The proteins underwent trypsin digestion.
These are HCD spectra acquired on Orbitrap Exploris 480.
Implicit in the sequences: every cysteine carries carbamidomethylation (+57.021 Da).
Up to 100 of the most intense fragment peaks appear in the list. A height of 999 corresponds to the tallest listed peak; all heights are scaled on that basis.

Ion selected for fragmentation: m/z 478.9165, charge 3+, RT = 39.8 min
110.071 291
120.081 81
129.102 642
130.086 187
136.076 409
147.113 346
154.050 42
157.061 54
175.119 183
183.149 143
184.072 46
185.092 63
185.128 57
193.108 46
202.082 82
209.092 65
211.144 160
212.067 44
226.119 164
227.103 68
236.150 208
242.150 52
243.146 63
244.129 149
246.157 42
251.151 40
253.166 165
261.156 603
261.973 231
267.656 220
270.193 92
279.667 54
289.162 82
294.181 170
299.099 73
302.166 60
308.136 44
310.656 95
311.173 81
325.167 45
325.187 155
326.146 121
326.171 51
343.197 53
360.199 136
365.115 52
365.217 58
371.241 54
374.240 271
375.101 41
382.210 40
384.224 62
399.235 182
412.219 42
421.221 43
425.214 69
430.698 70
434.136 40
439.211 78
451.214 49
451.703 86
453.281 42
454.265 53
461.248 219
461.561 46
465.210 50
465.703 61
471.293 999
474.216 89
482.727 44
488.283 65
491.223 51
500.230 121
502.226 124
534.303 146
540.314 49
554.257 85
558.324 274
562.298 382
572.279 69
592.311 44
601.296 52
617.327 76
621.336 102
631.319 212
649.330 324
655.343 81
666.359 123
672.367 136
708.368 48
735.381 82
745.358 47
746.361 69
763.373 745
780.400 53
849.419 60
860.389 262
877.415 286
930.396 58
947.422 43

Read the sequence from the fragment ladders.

The 3+ precursor ion, m/z 478.9165, has neutral mass 1433.728 Da.

The y ladder begins at 19.018 (water plus a proton) and is read from the C-terminus:
y1 147.113: +128.095 = K
y2 261.156: +114.043 = N
y3 374.240: +113.084 = L/I
y4 471.293: +97.053 = P
y5 558.324: +87.031 = S
y6 672.367: +114.043 = N
End of the y ladder to MH+: 762.37 = a stretch that the mass alone does not identify

Beginning at a proton (1.007), read the b ions from the N-terminus:
b2 270.193: +269.186 = maybe L/I + R; order not shown
b3 399.235: +129.042 = E
b4 562.298: +163.063 = Y
b5 649.330: +87.032 = S
b6 763.373: +114.043 = N
b7 877.415: +114.042 = N

These steps get as far as [269.186]EYSNNSPLNK, leaving the gaps open. Any L could be I.

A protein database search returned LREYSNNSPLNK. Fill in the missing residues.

LR weighs 269.185, for the gap of 269.186.
Its calculated mass is 1433.726 Da, and the precursor gives 1433.728.

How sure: 99%
Matched peaks:
mz,ion
471.293,y4
763.373,b6
129.102,y1-H2O
261.156,y2
136.076,Imm-Y
562.298,b4
147.113,y1
649.330,b5
877.415,b7
558.324,y5
374.240,y3
860.389,b7-NH3
631.319,b5-H2O
236.150,y4 2+
130.086,y1-NH3
399.235,b3
253.166,b2-NH3
211.144,int(PL)
325.187,int(PLN)
244.129,y2-NH3
534.303,a4
183.149,int(PL-CO)
672.367,y6
621.336,a5
270.193,b2
474.216,b8-NH3 2+
735.381,a6
202.082,int(SN)
655.343,y6-NH3
439.211,b7 2+
430.698,b7-NH3 2+
243.146,y2-H2O
185.092,int(SP)
849.419,a7
371.241,a3
279.667,y5 2+
454.265,y4-NH3
540.314,y5-H2O
745.358,b6-H2O
184.072,int(SN-H2O)
325.167,b5 2+
482.727,b8 2+
947.422,b8-NH3
453.281,y4-H2O
412.219,int(NSPL)
382.210,b3-NH3